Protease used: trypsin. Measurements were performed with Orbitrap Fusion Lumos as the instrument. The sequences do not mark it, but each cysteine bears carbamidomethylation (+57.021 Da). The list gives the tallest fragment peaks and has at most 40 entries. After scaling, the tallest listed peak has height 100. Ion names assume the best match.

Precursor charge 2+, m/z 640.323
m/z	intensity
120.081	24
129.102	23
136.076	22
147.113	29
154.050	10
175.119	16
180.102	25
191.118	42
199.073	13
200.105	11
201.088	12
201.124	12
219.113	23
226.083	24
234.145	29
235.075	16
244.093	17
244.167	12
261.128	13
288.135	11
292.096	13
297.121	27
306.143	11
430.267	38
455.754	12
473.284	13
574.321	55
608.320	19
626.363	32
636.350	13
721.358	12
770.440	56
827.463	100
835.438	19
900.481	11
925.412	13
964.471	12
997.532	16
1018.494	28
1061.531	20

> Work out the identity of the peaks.
F immonium 120.08, y1-H2O 129.10, y1 147.11, a2 191.12, b2 219.11, y2 234.15, internal-SM[Oxidation] 235.08, b3-H2O 288.14, internal-SM[Oxidation]G 292.10, b3 306.14, y4 430.27, y6 574.32, precursor-CH4SO++ 608.32, y8 770.44, y9 827.46, y11-CH4SO 997.53, y11 1061.53

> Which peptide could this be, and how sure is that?
AFSM[Oxidation]GPVGSPVSK
ID confidence: very strong
Next best: n/a

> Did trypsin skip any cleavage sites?
It has none.